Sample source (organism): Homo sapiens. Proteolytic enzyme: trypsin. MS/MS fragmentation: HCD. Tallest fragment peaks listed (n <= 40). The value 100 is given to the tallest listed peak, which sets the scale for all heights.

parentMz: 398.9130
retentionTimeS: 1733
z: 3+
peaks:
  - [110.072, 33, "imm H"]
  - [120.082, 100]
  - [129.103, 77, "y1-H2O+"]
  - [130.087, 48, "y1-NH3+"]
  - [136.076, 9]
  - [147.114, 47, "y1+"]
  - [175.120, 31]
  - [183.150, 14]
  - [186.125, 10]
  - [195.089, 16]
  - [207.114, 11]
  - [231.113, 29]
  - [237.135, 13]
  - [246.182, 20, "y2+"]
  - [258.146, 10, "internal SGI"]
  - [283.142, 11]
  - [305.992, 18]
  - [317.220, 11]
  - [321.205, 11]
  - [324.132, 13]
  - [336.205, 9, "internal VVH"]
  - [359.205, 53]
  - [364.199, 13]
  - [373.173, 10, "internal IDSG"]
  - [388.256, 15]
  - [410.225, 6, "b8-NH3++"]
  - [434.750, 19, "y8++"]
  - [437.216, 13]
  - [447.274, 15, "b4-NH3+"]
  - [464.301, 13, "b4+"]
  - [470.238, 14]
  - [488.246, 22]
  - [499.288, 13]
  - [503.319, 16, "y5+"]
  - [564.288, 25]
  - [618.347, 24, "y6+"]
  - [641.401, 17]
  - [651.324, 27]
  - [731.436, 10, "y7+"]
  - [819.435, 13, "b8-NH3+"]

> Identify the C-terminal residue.
K, that is, lysine.

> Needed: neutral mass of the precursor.
1193.717 Da, calculated as (m/z − 1.00728) × 3.

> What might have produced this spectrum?
KVVHIDSGIVK - 0.99